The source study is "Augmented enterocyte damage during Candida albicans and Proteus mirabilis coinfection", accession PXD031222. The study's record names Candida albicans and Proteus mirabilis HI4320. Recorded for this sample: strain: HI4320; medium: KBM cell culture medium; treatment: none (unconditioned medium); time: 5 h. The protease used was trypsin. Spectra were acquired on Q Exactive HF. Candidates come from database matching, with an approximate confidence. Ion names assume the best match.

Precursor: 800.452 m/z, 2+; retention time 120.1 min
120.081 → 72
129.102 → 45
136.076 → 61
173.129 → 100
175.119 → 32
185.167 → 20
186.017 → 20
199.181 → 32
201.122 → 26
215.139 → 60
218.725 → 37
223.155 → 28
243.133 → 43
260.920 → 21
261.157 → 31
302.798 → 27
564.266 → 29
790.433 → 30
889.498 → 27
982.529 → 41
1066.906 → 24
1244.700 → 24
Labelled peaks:
261.157	y2 +NK
564.266	y5 +SSE
790.433	y7 +II
889.498	y8 +V
1244.700	y11 +NQI
243.133	b2 +EI
129.102	y1-H2O
215.139	a2
Interpretation: EILNQIVIISSENK
How sure: 90%
Chemical formula: C70H122N18O24
Calculated mass: 1598.8879 Da
Bonds covered: 6 of 13
Order taken from the database: E1-I2, N4-I6, S10-E12, N13-K14